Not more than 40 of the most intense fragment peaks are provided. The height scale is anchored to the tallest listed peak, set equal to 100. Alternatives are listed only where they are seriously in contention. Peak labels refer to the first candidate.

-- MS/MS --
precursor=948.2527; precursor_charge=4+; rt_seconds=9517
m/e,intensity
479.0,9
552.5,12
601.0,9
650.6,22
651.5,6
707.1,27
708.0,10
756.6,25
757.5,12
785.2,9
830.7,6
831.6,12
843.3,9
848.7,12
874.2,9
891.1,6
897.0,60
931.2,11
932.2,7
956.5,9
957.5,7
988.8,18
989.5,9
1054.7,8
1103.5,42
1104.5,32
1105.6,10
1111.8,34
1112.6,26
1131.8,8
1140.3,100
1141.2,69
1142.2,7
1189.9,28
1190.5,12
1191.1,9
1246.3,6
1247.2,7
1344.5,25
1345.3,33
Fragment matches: y16++ = 830.7, y17++ = 874.2, y18++ = 931.2, y19++ = 988.8, y21++ = 1111.8, y22++ = 1140.3, y23++ = 1189.9, y24++ = 1246.3, y26++ = 1344.5, y26+++ = 897.0, b7 = 956.5, b7++ = 479.0, b8 = 1103.5, b8++ = 552.5, b10++ = 650.6, b11++ = 707.1, b13++ = 785.2, b5 or b12++ = 756.6, b8 iso1 = 1104.5
Peptide: [TMT6plex]-QLSPTEAFPVLVGDMDNSGSLNAQVIHQLGPGLR, probability 0.90
Calculated monoisotopic mass: 3788.9722 Da
Precursor mass error: +2.5 ppm
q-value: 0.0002
Protein: Mitochondrial import receptor subunit TOM40 homolog (TOMM40, O96008)
Location: 140-173
Organism: Homo sapiens
Neutral mass: 3788.982 Da

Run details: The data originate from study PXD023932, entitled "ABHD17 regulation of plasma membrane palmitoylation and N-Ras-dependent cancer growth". The analysed material came from Homo sapiens. Experimental condition: strain: OCI-AML3; material: cells. Digestion was done with trypsin. Frag. method: CID. Fragment tolerance: 0.5 m/z.